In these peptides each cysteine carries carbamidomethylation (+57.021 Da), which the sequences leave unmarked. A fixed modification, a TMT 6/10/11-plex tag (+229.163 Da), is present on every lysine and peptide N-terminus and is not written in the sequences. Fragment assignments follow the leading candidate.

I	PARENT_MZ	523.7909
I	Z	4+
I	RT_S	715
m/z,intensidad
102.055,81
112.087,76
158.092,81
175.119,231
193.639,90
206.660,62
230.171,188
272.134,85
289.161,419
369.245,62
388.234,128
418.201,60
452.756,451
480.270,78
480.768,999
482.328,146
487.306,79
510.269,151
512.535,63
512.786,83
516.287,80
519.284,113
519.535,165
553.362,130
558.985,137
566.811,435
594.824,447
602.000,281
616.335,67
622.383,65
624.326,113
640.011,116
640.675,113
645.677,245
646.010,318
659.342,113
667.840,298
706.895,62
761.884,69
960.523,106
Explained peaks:
- y1 +R, 175.119
- y2 +N, 289.161
- y3 +E, 418.201
- y4++ +K, 388.234
- y5++ +E, 452.756
- y6++ +D, 510.269
- y7++ +I, 566.811
- y8++ +D, 624.326
- y9++ +S, 667.840
- y11++ +ST, 761.884
- b1++ +R, 193.639
- b7, 960.523
- b7++, 480.768
- b9++ +ID, 594.824
- b10++ +E, 659.342
- b11+++ +K, 558.985
- b12+++ +E, 602.000
- b13+++ +N, 640.011
- y1-NH3, 158.092
- y2-NH3, 272.134
- b2-NH3, 482.328
- b3-NH3, 553.362
- precursor-H2O++++, 519.284
- precursor-NH3++++, 519.535
- EK internal, 487.306
- imm. E, 102.055
- imm. R-NH3, 112.087
- intact tag, 230.171
Assignment: RLASTSDIDEKENR 0.99
PTMs: only the fixed ones | Chemical formula: C81[13C]8H152N24[15N]2O31 | Monoisotopic mass: 2091.1326 Da | Mass error: +0.9 ppm | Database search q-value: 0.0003 | Neutral mass: 2091.134 Da | Stretches of unproven order: L2-A3, S4-T5

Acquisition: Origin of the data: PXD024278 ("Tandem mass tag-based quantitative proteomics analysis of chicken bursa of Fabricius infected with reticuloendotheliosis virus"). Source species: Gallus gallus. The peptides result from digestion with trypsin. The peptide ions were fragmented by HCD; the mass spectrometer was Q Exactive Plus.